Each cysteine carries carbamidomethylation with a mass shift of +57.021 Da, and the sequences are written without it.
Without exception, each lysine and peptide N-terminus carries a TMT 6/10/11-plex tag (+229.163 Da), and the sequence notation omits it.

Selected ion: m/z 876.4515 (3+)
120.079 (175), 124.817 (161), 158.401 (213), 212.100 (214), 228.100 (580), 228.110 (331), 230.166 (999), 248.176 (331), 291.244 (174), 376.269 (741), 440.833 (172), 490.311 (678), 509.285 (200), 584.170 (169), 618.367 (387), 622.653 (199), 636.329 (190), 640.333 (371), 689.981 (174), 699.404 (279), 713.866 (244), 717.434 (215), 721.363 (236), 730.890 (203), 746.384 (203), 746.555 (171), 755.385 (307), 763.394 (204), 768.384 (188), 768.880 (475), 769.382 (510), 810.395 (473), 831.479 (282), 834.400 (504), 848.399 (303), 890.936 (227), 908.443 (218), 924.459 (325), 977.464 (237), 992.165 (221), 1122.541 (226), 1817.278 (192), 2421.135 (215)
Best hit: MSMKEVDEQM[Oxidation]LNVQNK
Confidence: 90%
Modified residues: oxidation on M10; Elemental formula: C102[13C]12H194N25[15N]3O35S3; Precursor mass error: -15.6 ppm; Explained intensity: 36%; Cleavages seen: 7 of 15; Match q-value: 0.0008; Observed mass: 2626.333 Da; Residues the ladder does not order: M1-D7, E8-Q9, M10-L11
Peaks accounted for:
- y1+, 376.269
- y2+, 490.311
- y3+, 618.367
- y4+, 717.434
- y5+, 831.479
- b7++, 640.333
- b9++, 768.880
- cleaved tag, 230.166
- b9++ 13C, 769.382

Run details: The sample was obtained from Mus musculus. Conditions of this sample: run type: fraction series; material: striatum; mixed conditions: vehicle + L-dopa and sitagliptin + L-dopa; fraction: fraction 05. Digestion enzyme: trypsin. For these measurements the instrument was Orbitrap Exploris 240 and fragmentation was done by HCD.